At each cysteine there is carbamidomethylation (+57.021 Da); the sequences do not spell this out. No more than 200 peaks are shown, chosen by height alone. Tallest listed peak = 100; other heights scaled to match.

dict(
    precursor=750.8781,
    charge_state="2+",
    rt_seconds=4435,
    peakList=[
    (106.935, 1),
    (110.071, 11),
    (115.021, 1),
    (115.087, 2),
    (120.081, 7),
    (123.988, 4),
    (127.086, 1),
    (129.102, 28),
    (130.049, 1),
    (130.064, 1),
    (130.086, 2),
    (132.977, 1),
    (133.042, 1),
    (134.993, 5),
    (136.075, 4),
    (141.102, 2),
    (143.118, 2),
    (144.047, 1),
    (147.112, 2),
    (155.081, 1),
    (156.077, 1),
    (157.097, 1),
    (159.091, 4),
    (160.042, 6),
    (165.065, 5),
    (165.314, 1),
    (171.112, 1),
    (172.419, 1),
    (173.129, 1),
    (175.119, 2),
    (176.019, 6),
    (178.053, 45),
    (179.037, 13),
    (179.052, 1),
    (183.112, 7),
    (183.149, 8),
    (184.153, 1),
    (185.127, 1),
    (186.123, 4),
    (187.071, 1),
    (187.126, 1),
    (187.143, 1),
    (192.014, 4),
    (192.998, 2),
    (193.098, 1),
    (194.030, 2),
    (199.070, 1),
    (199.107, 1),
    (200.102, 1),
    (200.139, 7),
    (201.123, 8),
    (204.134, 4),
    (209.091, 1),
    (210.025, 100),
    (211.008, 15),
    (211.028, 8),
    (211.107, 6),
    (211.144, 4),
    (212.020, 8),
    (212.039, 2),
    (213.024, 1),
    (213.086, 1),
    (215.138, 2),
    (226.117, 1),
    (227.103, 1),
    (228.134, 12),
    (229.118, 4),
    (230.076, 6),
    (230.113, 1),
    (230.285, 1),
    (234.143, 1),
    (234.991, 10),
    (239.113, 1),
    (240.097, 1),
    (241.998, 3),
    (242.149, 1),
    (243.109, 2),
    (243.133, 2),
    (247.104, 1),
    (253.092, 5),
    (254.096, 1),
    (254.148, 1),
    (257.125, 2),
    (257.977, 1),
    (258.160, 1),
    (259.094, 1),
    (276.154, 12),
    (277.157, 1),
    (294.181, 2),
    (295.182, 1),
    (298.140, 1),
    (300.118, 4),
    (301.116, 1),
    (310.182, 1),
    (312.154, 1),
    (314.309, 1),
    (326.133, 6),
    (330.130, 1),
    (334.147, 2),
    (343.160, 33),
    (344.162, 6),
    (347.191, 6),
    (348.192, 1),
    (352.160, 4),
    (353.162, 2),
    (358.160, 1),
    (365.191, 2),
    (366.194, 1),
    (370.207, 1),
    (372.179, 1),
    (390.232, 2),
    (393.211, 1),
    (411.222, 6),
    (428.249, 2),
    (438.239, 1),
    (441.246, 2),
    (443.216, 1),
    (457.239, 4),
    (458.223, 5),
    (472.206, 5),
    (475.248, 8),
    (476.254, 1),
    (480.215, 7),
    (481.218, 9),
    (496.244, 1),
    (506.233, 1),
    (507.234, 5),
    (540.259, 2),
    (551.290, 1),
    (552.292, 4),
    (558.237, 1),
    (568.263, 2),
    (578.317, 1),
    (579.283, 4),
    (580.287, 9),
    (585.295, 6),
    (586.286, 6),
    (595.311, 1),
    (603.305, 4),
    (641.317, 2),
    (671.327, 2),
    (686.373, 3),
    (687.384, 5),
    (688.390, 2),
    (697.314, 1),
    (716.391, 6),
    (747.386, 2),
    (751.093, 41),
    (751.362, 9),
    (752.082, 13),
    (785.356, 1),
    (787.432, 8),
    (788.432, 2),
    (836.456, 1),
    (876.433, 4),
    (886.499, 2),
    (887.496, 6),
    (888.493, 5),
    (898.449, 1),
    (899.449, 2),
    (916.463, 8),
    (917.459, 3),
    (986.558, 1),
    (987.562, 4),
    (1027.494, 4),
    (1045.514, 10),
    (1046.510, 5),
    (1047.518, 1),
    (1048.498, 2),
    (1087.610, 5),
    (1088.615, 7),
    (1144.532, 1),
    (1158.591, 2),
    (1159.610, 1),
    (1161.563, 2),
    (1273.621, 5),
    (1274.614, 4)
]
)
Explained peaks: 276.154 is y2, 347.191 is y3, 475.248 is y4, 603.305 is y5, 716.391 is y6, 787.432 is y7, 916.463 is y8, 1045.514 is y9, 1158.591 is y10, 1273.621 is y11, 228.134 is b2, 343.160 is b3, 785.356 is b7, 898.449 is b8, 130.049 is y1-H2O, 457.239 is y4-H2O, 458.223 is y4-NH3, 586.286 is y5-NH3, 899.449 is y8-NH3, 1027.494 is y9-H2O, 211.107 is b2-NH3, 326.133 is b3-NH3, 438.239 is b4-H2O, 568.263 is b5-NH3, 200.139 is a2, 330.130 is int EEA, 358.160 is int DLE, 370.207 is int LQQ, 441.246 is int ALQQ, 277.157 is y2 iso1, 344.162 is b3 iso1, 348.192 is y3 iso1, 476.254 is y4 iso1, 788.432 is y7 iso1, 917.459 is y8 iso1, 1046.510 is y9 iso1, 1047.518 is y9 iso2, 1274.614 is y11 iso1
Possible peptides:
#1 LNDLEEALQQAKE (firm)
Modifications: none
Error: -3.4 ppm
Backbone bonds with an ion: 10 of 12
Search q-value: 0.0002
From protein: Keratin, type II cytoskeletal 2 epidermal (KRT2, P35908)
Protein positions: 442-454
Protein's organism: Homo sapiens
Neutral mass: 1499.742 Da
Specificity: one end was not made by the enzyme
Residues the ladder does not order: L1-N2, K12-E13

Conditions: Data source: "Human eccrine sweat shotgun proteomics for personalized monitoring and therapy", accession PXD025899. Sample origin: Homo sapiens. Sample conditions: run type: pooled QC. Enzyme: trypsin. Fragmentation by HCD; spectra measured on Q Exactive Plus.